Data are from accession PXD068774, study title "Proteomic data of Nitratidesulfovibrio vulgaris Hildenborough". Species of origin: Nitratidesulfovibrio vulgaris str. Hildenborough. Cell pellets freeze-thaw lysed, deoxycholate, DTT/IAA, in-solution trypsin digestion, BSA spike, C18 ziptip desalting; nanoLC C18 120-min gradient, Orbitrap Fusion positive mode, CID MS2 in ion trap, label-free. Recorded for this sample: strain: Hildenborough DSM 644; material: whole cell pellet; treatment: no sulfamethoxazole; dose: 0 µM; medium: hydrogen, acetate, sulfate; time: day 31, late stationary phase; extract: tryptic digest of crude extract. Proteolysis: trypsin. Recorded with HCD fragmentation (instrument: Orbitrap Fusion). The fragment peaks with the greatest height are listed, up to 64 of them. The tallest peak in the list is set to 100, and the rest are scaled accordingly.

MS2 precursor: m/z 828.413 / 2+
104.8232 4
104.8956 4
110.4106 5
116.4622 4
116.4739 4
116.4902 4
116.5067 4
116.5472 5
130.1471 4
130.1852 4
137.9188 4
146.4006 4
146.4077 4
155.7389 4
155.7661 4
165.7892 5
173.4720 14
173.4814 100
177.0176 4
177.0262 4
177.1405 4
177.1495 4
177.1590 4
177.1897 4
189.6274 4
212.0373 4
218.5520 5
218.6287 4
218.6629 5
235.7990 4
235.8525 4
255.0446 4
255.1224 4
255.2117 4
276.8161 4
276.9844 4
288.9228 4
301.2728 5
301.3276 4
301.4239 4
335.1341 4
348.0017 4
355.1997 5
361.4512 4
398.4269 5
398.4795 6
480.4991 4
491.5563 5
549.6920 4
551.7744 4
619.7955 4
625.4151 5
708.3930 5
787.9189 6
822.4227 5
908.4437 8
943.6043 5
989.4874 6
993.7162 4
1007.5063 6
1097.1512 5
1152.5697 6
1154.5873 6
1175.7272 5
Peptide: TASLEFVSYEVGEPK
Conf.: possible, 60%
Ions assigned: 908.44: y8+, 1154.59: y10+, 1007.51: y9+, 989.49: y9-H2O+, 355.20: b4-H2O+